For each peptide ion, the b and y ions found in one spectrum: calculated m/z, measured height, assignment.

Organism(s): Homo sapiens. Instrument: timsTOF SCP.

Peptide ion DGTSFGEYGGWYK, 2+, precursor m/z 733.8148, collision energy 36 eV
pic 274.103 / 4860 b3, pic 310.176 / 3471 y2, pic 361.135 / 3999 b4, pic 496.255 / 3305 y3, pic 508.204 / 2417 b5, pic 553.277 / 4360 y4, pic 565.225 / 1999 b6, pic 610.298 / 6220 y5, pic 694.268 / 3862 b7, pic 773.362 / 9999 y6,
pic 857.331 / 1444 b8, pic 902.404 / 2861 y7, pic 959.426 / 5053 y8, pic 1106.494 / 5527 y9, pic 1193.526 / 2666 y10

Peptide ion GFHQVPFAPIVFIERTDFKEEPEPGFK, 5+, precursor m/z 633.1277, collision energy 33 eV
pic 294.181 / 3723 y2, pic 333.672 / 9999 b6++, pic 342.156 / 2424 b3, pic 351.203 / 390 y3, pic 407.206 / 5019 b7++, pic 448.255 / 4416 y4, pic 470.215 / 866 b4, pic 491.251 / 5454 b9++, pic 530.769 / 5366 y9++, pic 569.283 / 3808 b5,
pic 604.303 / 3376 y10++, pic 666.336 / 2164 b6, pic 674.351 / 5497 y6, pic 803.393 / 1039 y7, pic 813.404 / 4155 b7, pic 884.441 / 4113 b8, pic 911.455 / 3549 y15++, pic 932.436 / 4760 y8, pic 984.989 / 3767 y16++, pic 1034.523 / 5019 y17++,
pic 1091.065 / 2510 y18++, pic 1094.578 / 2597 b10, pic 1139.591 / 3679 y19++

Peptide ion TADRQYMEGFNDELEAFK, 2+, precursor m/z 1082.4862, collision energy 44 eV
pic 294.181 / 7612 y2, pic 365.218 / 9999 y3, pic 494.261 / 5229 y4, pic 607.345 / 5229 y5, pic 736.388 / 3486 y6, pic 866.383 / 5502 b7, pic 995.425 / 2385 b8, pic 1052.447 / 9355 b9

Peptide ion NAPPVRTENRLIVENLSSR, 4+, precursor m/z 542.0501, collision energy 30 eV
pic 262.151 / 753 y2, pic 283.140 / 8837 b3, pic 349.183 / 8490 y3, pic 462.267 / 5751 y4, pic 576.310 / 2876 y5, pic 593.849 / 616 y10++, pic 650.870 / 616 y11++, pic 705.353 / 6230 y6, pic 765.915 / 5615 y13++, pic 852.463 / 616 b15++,
pic 893.500 / 1849 y15++, pic 952.521 / 9999 b17++, pic 1030.589 / 2876 y9